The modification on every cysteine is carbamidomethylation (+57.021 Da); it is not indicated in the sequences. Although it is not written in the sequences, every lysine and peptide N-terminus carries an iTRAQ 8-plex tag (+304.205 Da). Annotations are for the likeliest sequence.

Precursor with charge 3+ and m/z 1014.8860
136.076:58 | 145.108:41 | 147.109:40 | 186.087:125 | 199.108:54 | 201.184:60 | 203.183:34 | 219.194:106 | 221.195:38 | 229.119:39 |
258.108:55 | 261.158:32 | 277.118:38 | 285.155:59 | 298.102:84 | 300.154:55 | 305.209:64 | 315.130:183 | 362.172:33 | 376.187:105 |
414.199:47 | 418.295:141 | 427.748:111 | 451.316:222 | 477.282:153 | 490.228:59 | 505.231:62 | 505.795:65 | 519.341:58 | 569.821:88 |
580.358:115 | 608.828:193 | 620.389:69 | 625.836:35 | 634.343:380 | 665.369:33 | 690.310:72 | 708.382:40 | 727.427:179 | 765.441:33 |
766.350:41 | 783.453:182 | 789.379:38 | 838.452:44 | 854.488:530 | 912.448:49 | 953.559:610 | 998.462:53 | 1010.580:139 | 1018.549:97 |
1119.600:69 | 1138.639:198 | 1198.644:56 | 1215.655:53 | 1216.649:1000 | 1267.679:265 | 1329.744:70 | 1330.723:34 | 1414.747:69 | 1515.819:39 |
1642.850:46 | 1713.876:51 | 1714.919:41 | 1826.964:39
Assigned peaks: imm. Y 136.08; int(GQ) 186.09; int(PT) 199.11; int(LD) 229.12; int(QE) 258.11; int(FL) 261.16; int(EF) 277.12; int(VGQ) 285.16; int(LDA) 300.15; cleaved tag 305.21; int(GQE) 315.13; int(PTY) 362.17; int(FLD) 376.19; int(VGQE) 414.20; b1 418.30; y1 451.32; int(PTYQ) 490.23; int(EFLD) 505.23; b2 519.34; y2 580.36; y7²⁺ 608.83; b3 620.39; y8²⁺ 665.37; y3 727.43; b4-H2O 765.44; b4 783.45; y4-NH3 838.45; b5 854.49; b6 953.56; b7 1010.58; y5 1018.55; y6 1119.60; b8 1138.64; y7-H2O 1198.64; y7 1216.65; b9 1267.68; y8 1329.74; b10 1414.75; b12 1642.85; b14 1826.96
Peptide: LTTYAVGQEFLDALPTYQFEK
Assignment confidence: firm, 99%
Modified residues: only the fixed ones
Chemical formula: C128[13C]14H216N30[15N]2O41
Calculated monoisotopic mass: 3041.6211 Da
Error: +4.9 ppm
Explained intensity: 76%
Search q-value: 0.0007
From protein: Protein arginine methyltransferase NDUFAF7 (PTTT1_LOCUS20675, A0A8J9X333)
Protein's organism: Phaeodactylum tricornutum
Measured neutral mass: 3041.636 Da
Residues whose order the peaks leave open: L11-D12, Y17-Q18

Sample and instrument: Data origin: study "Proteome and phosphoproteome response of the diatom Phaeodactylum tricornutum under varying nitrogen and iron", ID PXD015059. Sample source (organism): Phaeodactylum tricornutum. Sample conditions: material: cells. Proteins were digested with trypsin. Recorded on LTQ Orbitrap Velos.